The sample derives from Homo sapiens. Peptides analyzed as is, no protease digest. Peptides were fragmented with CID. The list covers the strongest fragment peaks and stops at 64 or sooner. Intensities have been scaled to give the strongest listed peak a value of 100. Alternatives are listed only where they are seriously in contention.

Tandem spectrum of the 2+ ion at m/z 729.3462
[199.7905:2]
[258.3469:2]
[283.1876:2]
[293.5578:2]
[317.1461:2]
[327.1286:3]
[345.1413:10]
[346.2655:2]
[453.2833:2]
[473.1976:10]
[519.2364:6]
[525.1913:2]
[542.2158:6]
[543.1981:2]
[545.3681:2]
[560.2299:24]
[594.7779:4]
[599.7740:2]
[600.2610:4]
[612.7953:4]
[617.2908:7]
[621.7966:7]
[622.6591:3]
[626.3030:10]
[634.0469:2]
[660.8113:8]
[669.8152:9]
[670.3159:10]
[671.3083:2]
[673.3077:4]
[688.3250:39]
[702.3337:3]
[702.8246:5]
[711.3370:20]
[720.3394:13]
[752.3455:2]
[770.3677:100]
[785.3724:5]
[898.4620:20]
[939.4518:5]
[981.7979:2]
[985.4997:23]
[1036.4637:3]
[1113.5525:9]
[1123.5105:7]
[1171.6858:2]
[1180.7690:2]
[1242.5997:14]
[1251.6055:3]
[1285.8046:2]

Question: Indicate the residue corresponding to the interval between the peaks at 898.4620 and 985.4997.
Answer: They sit 87.0377 apart, and that matches serine (S) (residue mass 87.0320).

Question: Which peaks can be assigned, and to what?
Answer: 770.3677 is y9, 688.3250 is b6, 560.2299 is b5, 985.4997 is y11, 898.4620 is y10, 1242.5997 is y13, 720.3394 is p-H2O(2+), 345.1413 is b3, 670.3159 is b6-H2O, 626.3030 is b13(2+), 473.1976 is b4, 1113.5525 is y12, 669.8152 is b14(2+), 660.8113 is b14-H2O(2+), 621.7966 is y13(2+), 617.2908 is b13-H2O(2+), 519.2364 is y6, 542.2158 is b5-H2O, 785.3724 is b7, 939.4518 is b9, 673.3077 is y8, 612.7953 is y13-H2O(2+), 1251.6055 is b13, 327.1286 is b3-H2O, 671.3083 is b6-NH3, 752.3455 is y9-H2O, 543.1981 is b5-NH3, 317.1461 is a3

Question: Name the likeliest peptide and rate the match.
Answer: SQEQSKPPGPSGAST
Estimated confidence: almost certain
Lower-ranked matches: -

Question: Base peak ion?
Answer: Identity of m/z 770.3677: y9 - the last 9 residues (PPGPSGAST), charge 1+.

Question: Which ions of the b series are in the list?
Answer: b3, b4, b5, b6, b7, b9, b13 and b14.